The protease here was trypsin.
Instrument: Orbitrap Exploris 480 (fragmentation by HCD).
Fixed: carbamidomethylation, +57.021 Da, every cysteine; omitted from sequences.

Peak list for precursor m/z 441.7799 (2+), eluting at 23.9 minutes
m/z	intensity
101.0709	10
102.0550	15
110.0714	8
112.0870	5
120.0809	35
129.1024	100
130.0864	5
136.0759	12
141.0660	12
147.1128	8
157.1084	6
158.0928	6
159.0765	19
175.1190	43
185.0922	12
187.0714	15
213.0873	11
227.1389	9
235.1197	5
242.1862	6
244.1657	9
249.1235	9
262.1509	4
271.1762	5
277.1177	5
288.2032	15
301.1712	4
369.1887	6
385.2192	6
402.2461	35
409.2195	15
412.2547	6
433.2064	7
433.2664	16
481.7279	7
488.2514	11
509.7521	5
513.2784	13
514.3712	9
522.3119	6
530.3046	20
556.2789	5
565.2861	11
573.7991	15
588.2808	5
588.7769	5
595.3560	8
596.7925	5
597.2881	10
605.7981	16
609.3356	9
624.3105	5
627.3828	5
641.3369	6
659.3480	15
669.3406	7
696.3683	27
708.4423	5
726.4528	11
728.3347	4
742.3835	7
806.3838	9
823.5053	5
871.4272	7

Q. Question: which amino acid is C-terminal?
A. Arginine, symbol R.

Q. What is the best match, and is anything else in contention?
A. RPDLIIR, probability 90%

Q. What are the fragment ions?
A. {"112.09": "imm(R-NH3)", "157.11": "y1-H2O", "158.09": "y1-NH3", "175.12": "y1", "271.18": "y2-NH3", "288.20": "y2", "369.19": "b3", "433.27": "prec-NH3(2+)", "514.37": "y4", "595.36": "b5", "708.44": "b6", "726.45": "y6"}
Further peaks fit a co-eluting peptide: IKFEM[Oxidation]EQNLR, 3+, precursor 441.90. Ions: b2 242.19, y3 402.25, y4 530.30, y5 659.35, y6 806.38